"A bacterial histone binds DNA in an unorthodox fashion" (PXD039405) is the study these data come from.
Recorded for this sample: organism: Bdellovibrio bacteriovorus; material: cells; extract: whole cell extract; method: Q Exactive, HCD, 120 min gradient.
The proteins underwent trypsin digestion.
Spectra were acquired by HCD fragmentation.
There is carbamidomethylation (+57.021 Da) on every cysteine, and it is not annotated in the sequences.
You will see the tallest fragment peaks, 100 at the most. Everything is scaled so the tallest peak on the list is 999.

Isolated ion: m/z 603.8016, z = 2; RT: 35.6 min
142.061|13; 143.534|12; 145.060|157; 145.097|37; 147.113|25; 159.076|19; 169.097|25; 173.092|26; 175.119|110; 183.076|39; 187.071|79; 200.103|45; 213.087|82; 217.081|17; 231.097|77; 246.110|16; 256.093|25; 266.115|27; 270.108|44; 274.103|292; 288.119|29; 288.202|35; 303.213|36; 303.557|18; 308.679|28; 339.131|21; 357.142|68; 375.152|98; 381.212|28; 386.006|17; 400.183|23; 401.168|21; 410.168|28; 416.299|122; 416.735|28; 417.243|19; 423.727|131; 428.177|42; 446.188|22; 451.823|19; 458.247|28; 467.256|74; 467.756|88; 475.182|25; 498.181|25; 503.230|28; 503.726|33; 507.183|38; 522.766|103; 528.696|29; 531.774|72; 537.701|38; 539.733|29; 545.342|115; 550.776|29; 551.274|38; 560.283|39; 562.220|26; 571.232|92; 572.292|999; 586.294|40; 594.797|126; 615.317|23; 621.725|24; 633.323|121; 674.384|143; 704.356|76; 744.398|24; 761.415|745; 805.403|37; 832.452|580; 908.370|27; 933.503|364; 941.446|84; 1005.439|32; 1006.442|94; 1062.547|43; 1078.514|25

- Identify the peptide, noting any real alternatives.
  1) SGETASEELRK - 99%

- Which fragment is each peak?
  147.113: y1
303.213: y2
416.299: y3
545.342: y4
674.384: y5
761.415: y6
381.212: y6++
832.452: y7
416.735: y7++
933.503: y8
467.256: y8++
1062.547: y9
531.774: y9++
560.283: y10++
145.060: b2
274.103: b3
375.152: b4
446.188: b5
744.398: y6-NH3
458.247: y8-H2O++
522.766: y9-H2O++
551.274: y10-H2O++
256.093: b3-H2O
357.142: b4-H2O
428.177: b5-H2O
246.110: a3
594.797: precursor-H2O++
145.097: int TA-CO
159.076: int AS
173.092: int TA
187.071: int GE
213.087: int ET-H2O
217.081: int SE
231.097: int ET
270.108: int GET-H2O
288.119: int GET

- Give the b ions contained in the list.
  b2, b3, b4 and b5.

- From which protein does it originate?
  Acetyl-coenzyme A synthetase (acsA, Q6MNF1, Bdellovibrio bacteriovorus), residues 564 to 574.

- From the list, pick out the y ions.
  y1, y2, y3, y4, y5, y6, y7, y8, y9 and y10.